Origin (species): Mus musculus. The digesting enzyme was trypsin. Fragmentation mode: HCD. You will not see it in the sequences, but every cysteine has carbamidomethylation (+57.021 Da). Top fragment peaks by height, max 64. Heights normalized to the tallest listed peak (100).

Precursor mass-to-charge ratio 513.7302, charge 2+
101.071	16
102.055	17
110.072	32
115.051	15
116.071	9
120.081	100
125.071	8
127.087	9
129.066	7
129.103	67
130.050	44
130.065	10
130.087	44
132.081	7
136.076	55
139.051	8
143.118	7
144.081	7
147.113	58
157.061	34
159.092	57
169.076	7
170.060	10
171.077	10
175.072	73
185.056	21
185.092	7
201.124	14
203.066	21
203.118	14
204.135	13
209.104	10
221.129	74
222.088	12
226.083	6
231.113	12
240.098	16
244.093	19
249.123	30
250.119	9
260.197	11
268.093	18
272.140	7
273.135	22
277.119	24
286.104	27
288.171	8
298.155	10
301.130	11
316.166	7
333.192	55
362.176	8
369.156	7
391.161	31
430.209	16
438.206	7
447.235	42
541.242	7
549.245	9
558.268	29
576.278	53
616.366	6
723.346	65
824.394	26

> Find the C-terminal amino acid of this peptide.
Lysine, written K.

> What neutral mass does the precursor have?
Mass (neutral) 1025.446 Da, computed as (m/z − 1.00728) × 2.

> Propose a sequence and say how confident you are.
DSTFENWK
Certainty: 99%

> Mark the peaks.
immonium E (102.06), immonium F (120.08), y1-H2O (129.10), y1-NH3 (130.09), y1 (147.11), immonium W (159.09), a2 (175.07), b2-H2O (185.06), b2 (203.07), internal TF-CO (221.13), internal EN-H2O (226.08), internal TF-H2O (231.11), internal EN (244.09), internal TF (249.12), internal NW-CO (273.14), internal FE (277.12), b3-H2O (286.10), internal NW (301.13), y2-NH3 (316.17), y2 (333.19), y5^2 (362.18), internal FEN (391.16), y3-NH3 (430.21), y3 (447.24), y4-H2O (558.27), y4 (576.28), y5 (723.35), y6 (824.39)

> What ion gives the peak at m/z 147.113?
The ion y1 gives the peak at m/z 147.113; it corresponds to the last residue (K), charge 1+.

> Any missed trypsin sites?
No, none.